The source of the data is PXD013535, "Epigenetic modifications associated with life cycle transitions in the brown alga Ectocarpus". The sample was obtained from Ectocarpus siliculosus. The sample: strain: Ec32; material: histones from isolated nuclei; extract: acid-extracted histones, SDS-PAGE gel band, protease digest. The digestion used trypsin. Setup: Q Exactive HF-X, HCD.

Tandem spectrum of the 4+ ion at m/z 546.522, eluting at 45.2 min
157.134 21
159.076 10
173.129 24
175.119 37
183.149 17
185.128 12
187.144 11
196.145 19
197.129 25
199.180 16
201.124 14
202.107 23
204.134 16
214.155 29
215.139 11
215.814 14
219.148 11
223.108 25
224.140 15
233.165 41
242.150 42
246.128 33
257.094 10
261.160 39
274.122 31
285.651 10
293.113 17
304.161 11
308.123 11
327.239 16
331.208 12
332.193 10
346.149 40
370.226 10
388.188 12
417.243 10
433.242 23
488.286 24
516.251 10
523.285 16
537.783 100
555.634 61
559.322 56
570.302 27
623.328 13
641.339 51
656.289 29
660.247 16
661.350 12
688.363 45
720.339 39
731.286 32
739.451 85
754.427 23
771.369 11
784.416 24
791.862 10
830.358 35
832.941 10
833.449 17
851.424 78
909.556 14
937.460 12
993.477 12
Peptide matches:
1) LC(+57.02)LTLHNNEGNYLAHTQGK (confidence 90%)
Modifications: carbamidomethylation on C2
Formula: C93H147N29O30S
Bond coverage: 8 of 18
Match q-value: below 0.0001
From protein: Matrin-type domain-containing protein (Esi_0081_0065, D8LTA0)
Position in protein: 137-155
Protein's organism: Ectocarpus siliculosus
Order not fixed by the main ion series: L1-C2, L3-L5, H6-Y12, G18-K19
Fragment assignments: y2 (204.134), y3 (332.193), y4 (433.242), y5 (570.302), y5^2 (285.651), y6 (641.339), y7 (754.427), y14^2 (791.862), b2 (274.122), y6-H2O (623.328), a2 (246.128)